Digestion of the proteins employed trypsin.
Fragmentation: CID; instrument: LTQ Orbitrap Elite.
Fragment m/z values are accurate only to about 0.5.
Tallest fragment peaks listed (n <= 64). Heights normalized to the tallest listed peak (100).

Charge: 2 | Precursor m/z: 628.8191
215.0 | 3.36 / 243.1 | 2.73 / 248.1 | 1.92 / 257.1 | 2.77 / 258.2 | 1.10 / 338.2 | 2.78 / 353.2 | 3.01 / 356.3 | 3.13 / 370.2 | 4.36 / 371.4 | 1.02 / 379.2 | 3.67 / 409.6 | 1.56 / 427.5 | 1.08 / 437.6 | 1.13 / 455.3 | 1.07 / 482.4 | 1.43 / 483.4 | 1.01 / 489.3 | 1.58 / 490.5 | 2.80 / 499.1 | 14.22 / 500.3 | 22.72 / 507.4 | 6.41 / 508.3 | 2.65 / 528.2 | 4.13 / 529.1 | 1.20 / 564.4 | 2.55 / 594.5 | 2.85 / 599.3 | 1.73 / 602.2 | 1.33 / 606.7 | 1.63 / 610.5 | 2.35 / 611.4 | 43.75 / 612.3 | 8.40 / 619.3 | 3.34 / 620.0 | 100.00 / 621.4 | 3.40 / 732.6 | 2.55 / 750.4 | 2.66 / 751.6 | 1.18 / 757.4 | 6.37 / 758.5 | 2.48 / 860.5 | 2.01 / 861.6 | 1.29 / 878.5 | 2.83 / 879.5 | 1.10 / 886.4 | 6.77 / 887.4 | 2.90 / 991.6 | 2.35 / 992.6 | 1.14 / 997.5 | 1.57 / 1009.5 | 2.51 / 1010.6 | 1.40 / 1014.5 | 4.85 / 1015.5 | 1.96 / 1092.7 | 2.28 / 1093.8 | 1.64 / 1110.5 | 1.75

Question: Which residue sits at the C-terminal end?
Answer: Lysine, written K.

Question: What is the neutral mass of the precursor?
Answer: Subtract 1.00728 from the m/z and multiply the result by 2: 1255.624 Da.

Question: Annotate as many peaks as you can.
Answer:
- 379.2: y3 +MTK
- 507.4: y4 +Q
- 757.4: y6 +HL
- 886.4: y7 +E
- 1014.5: y8 +Q
- 564.4: y9++ +I
- 243.1: b2 +EI
- 500.3: b4 +QE
- 750.4: b6 +HL
- 878.5: b7 +Q
- 1009.5: b8 +M
- 353.2: b3-H2O
- 619.3: b5-H2O
- 860.5: b7-H2O
- 991.6: b8-H2O
- 499.1: y8-H2O++ or y8-NH3++
- 620.0: precursor-H2O++
- 508.3: y4 isotope
- 751.6: b6 isotope
- 758.5: y6 isotope
- 861.6: b7-H2O isotope
- 879.5: b7 isotope
- 887.4: y7 isotope
- 992.6: b8-H2O isotope
- 1010.6: b8 isotope
- 1015.5: y8 isotope

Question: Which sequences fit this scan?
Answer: EIQEHLQMTK [very high, 99%]